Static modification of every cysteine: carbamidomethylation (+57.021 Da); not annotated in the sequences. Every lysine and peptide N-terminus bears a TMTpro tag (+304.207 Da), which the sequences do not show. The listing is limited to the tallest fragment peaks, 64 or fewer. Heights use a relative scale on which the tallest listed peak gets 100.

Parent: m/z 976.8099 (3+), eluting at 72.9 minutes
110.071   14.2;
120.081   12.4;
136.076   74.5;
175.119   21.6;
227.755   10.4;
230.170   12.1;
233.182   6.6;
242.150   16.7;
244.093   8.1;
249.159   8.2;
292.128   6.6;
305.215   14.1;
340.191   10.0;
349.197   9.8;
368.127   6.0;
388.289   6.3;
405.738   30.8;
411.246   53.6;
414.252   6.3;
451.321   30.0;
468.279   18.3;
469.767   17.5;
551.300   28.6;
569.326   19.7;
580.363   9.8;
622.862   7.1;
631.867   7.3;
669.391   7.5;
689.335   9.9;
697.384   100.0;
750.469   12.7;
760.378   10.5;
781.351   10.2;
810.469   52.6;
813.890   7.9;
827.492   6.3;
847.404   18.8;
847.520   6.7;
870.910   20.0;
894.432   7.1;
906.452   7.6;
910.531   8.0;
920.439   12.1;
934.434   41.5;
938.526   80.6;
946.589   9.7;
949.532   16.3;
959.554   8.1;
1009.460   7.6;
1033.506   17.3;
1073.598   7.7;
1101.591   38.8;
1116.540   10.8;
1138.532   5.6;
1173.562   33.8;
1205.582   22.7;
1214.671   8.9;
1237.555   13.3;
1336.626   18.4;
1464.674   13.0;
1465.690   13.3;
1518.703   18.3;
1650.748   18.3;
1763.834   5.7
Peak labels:
175.119,y1
411.246,y3
689.335,y5
760.378,y6
847.404,y7
934.434,y8
1033.506,y9
1237.555,y11
468.279,b1
569.326,b2
697.384,b3
810.469,b4
938.526,b5
1101.591,b6
1214.671,b7
1116.540,y10-CH4SO
1173.562,y11-CH4SO
1336.626,y12-CH4SO
1650.748,y16-CH4SO
1763.834,y17-CH4SO
669.391,a3
910.531,a5
1073.598,a6
242.150,int QL
244.093,int GEG
292.128,int QY
368.127,int YGM[Oxidation]
110.071,immonium H
136.076,immonium Y
305.215,cleaved tag
Possible peptides:
- YTQLQYIGEGAYGM[Oxidation]VSSAYDHVR: 99%
Modifications: oxidation on M14; Theoretical neutral mass: 2927.4084 Da; Intensity explained: 64%; Bonds covered: 15 of 22; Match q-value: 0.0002; From protein: Mitogen-activated protein kinase 3 (MAPK3, P27361); Residues: 42-64; Order not shown by the fragments: G8-Y12, G13-M14, Y19-D20, H21-V22

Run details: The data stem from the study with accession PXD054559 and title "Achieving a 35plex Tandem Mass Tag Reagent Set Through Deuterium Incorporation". This one is from Homo sapiens. Recorded for this sample: material: cells. Digestion: trypsin. Precursor fragmentation: HCD.